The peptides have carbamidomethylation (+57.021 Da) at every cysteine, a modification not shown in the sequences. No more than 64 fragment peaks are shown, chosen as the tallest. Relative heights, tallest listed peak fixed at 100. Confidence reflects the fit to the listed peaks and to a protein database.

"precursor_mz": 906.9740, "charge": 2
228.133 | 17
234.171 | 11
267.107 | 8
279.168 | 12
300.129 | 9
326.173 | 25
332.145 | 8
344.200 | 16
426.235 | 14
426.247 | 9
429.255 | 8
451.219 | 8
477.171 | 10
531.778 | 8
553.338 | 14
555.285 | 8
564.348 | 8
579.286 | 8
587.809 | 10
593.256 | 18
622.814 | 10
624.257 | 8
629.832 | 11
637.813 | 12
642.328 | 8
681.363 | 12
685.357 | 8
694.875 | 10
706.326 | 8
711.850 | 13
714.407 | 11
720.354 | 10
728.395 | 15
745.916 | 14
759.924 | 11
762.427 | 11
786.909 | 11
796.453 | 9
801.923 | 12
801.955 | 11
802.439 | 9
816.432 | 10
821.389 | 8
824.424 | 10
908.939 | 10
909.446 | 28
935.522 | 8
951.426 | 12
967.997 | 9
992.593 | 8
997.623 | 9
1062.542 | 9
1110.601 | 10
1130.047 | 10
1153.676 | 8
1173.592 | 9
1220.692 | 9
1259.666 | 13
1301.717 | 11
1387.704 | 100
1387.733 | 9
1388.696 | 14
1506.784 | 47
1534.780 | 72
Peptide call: DVTYNLDKLPVEFIF, secure
Elemental formula: C87H129N17O25 | Theoretical neutral mass: 1811.9346 Da | Precursor error: -0.6 ppm | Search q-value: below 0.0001 | Species: Flavobacterium johnsoniae | Precursor neutral mass: 1811.933 Da
Identified fragments:
228.133 | 17 = none
234.171 | 11 = none
267.107 | 8 = none
279.168 | 12 = y2
300.129 | 9 = none
326.173 | 25 = int. PVE
332.145 | 8 = none
344.200 | 16 = none
426.235 | 14 = y3
426.247 | 9 = none
429.255 | 8 = none
451.219 | 8 = none
477.171 | 10 = none
531.778 | 8 = b9++
553.338 | 14 = none
555.285 | 8 = y4
564.348 | 8 = none
579.286 | 8 = none
587.809 | 10 = none
593.256 | 18 = b5
622.814 | 10 = none
624.257 | 8 = none
629.832 | 11 = b11++
637.813 | 12 = none
642.328 | 8 = none
681.363 | 12 = none
685.357 | 8 = b12-H2O++
694.875 | 10 = none
706.326 | 8 = none
711.850 | 13 = none
714.407 | 11 = none
720.354 | 10 = none
728.395 | 15 = none
745.916 | 14 = none
759.924 | 11 = none
762.427 | 11 = none
786.909 | 11 = none
796.453 | 9 = none
801.923 | 12 = none
801.955 | 11 = none
802.439 | 9 = none
816.432 | 10 = none
821.389 | 8 = none
824.424 | 10 = b14++
908.939 | 10 = none
909.446 | 28 = none
935.522 | 8 = none
951.426 | 12 = none
967.997 | 9 = none
992.593 | 8 = y8
997.623 | 9 = none
1062.542 | 9 = b9
1110.601 | 10 = none
1130.047 | 10 = none
1153.676 | 8 = none
1173.592 | 9 = none
1220.692 | 9 = y10
1259.666 | 13 = none
1301.717 | 11 = none
1387.704 | 100 = b12
1387.733 | 9 = none
1388.696 | 14 = b12 13C
1506.784 | 47 = a13
1534.780 | 72 = b13

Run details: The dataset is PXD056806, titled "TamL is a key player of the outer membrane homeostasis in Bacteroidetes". The material is from Flavobacterium johnsoniae. Digestion enzyme: trypsin. Mass spectrometer: timsTOF Pro.